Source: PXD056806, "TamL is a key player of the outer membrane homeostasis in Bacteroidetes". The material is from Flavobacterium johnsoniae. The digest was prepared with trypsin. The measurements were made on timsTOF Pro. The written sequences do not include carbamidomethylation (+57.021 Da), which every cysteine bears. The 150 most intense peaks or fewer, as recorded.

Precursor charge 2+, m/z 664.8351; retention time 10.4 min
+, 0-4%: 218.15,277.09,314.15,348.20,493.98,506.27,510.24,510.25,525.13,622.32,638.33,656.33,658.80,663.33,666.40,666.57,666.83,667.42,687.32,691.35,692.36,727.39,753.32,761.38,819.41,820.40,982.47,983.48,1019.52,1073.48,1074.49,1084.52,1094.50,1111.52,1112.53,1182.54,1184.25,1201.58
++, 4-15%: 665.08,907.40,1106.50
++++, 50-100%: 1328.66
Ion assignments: 218.15 [y2]; 506.27 [b4]; 510.25 [y4]; 638.33 [y5]; 656.33 [precursor-NH3++]; 691.35 [b6]; 819.41 [b7]; 982.47 [b8]; 1073.48 [y9]; 1074.49 [y9 isotope]; 1094.50 [b9-NH3]; 1111.52 [b9]; 1112.53 [b9 isotope]; 1182.54 [b10]; 1328.66 [precursor]
Interpretation: VRYSNAQYEAK
Confidence: 0.90
Modifications: none
Formula: C58H89N17O19
Mass error: +2.7 ppm
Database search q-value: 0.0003
Precursor neutral mass: 1327.656 Da
Residues the ladder does not order: V1-R2, Y3-S4, N5-A6